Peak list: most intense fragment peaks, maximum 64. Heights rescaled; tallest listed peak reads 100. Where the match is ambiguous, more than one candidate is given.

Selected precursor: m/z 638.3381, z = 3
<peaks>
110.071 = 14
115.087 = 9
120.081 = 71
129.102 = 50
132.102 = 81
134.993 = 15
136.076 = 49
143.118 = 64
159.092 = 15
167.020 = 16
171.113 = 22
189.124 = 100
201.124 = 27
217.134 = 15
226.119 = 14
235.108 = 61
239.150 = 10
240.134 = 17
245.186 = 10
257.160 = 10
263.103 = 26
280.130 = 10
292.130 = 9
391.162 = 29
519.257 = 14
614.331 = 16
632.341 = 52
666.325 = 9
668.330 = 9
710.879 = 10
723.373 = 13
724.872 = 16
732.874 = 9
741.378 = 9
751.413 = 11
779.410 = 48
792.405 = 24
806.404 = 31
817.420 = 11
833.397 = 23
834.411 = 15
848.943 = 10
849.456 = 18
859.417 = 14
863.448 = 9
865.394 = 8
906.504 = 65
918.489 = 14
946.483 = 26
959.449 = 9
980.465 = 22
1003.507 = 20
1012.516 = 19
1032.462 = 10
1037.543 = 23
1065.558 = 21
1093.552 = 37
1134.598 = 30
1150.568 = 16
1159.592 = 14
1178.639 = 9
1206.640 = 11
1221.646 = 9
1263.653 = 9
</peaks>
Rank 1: DFQKIFPMGDRLYIGL [99%]
PTMs: none | Precursor mass error: +0.4 ppm | Share of listed intensity explained: 52% | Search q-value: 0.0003 | Protein's organism: Homo sapiens | Precursor neutral mass: 1911.992 Da
Annotation:
m/z 189.124: y2+
m/z 132.102: y1+
m/z 120.081: imm(F)
m/z 906.504: y8+
m/z 235.108: a2+
m/z 632.341: b5+
m/z 136.076: imm(Y)
m/z 779.410: b6+
m/z 806.404: b13++
m/z 1134.598: y10+
m/z 391.162: b3+
m/z 263.103: b2+
m/z 1037.543: y9+
m/z 171.113: y2-H2O+
m/z 614.331: b5-H2O+
m/z 724.872: b12++
m/z 519.257: b4+
m/z 751.413: a6+
m/z 257.160: int QK
m/z 668.330: b11++
m/z 1263.653: y11-H2O+

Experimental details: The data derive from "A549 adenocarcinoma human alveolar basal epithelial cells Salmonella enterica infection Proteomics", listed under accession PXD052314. The study covers Escherichia coli and Homo sapiens. Experimental condition: strain: A549; material: cells. Note that the peptides were measured with no protease digestion. For these measurements the instrument was Orbitrap Exploris 480 and fragmentation was done by HCD.